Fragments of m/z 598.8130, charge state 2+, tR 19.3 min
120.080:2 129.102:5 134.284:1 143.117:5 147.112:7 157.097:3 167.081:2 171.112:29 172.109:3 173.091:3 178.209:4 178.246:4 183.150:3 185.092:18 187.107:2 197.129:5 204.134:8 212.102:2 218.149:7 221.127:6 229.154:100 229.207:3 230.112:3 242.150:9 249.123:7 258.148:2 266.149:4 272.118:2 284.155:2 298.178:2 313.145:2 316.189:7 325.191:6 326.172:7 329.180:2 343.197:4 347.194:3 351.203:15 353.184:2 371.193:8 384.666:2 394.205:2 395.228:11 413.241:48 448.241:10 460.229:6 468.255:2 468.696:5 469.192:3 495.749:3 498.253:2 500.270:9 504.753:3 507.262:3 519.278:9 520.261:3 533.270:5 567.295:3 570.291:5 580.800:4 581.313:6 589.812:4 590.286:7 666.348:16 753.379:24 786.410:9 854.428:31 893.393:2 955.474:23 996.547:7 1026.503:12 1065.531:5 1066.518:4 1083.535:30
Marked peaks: 120.080 is immonium F, 129.102 is y1-H2O, 143.117 is a2, 147.112 is y1, 171.112 is b2, 212.102 is int(GAT-H2O), 218.149 is y2, 230.112 is int(GAT), 242.150 is b3, 325.191 is b4-H2O, 329.180 is y3-H2O, 343.197 is b4, 347.194 is y3, 448.241 is y4, 504.753 is y10-H2O++, 519.278 is y5, 533.270 is y11-H2O++, 589.812 is prec-H2O++, 666.348 is y6, 753.379 is y7, 854.428 is y8, 955.474 is y9, 1026.503 is y10, 1065.531 is y11-H2O, 1066.518 is y11-NH3, 1083.535 is y11
Top candidate: LGATTSFATEAK (99%)
Chemical formula: C52H85N13O19
Matched intensity: 41%
Backbone bonds with an ion: 11 of 11
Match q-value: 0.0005
Measured neutral mass: 1195.611 Da
Order not shown by the fragments: none

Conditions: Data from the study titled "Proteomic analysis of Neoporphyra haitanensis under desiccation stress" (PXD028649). The sample material stems from Pyropia haitanensis. Sample conditions: material: thalli; treatment: desiccation to 5% relative water content. The peptides come from proteins digested with trypsin. Fragmentation was carried out by HCD, with Orbitrap Fusion Lumos as the instrument.